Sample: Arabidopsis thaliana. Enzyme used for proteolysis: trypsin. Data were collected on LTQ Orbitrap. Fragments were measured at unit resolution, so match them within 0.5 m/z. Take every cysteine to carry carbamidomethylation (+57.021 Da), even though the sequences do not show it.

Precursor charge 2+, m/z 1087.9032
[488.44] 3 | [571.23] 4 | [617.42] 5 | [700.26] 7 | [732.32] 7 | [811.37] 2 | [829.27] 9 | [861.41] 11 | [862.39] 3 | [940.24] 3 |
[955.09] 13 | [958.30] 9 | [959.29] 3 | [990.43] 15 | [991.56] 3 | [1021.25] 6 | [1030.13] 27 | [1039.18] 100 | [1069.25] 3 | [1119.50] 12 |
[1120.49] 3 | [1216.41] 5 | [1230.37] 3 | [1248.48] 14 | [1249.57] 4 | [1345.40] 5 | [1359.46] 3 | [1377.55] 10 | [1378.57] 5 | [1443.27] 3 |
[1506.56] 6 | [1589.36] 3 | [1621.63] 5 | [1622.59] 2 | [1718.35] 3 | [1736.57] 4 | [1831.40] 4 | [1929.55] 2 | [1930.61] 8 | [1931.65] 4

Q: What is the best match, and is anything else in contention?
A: {"S[+79.9663]VGDDDEEEEEEDEEIVK": "confident, 99%"}

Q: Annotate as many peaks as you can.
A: 1039.18 = prec-H3PO4 2+; 990.43 = y8; 1248.48 = y10; 955.09 = y16 2+; 1119.50 = y9; 861.41 = y7; 1377.55 = y11; 958.30 = b9-H3PO4; 829.27 = b8-H3PO4; 1930.61 = b17-H3PO4; 732.32 = y6; 700.26 = b7-H3PO4; 1506.56 = y12; 1621.63 = y13; 1216.41 = b11-H3PO4; 1378.57 = y11 M+1; 1345.40 = b12-H3PO4; 617.42 = y5; 1931.65 = b17-H3PO4 M+1; 1736.57 = y14; 571.23 = b6-H3PO4; 1249.57 = y10 M+1; 1589.36 = b14-H3PO4; 488.44 = y4; 991.56 = y8 M+1; 1120.49 = y9 M+1; 1443.27 = b12; 862.39 = y7 M+1; 959.29 = b9-H3PO4 M+1; 1230.37 = y10-H2O; 1359.46 = y11-H2O; 1622.59 = y13 M+1; 811.37 = y13 2+; 1929.55 = b16

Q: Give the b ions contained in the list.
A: b12 and b16.

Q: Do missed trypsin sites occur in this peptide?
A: None.

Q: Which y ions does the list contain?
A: y4, y5, y6, y7, y8, y9, y10, y11, y12, y13, y14 and y16.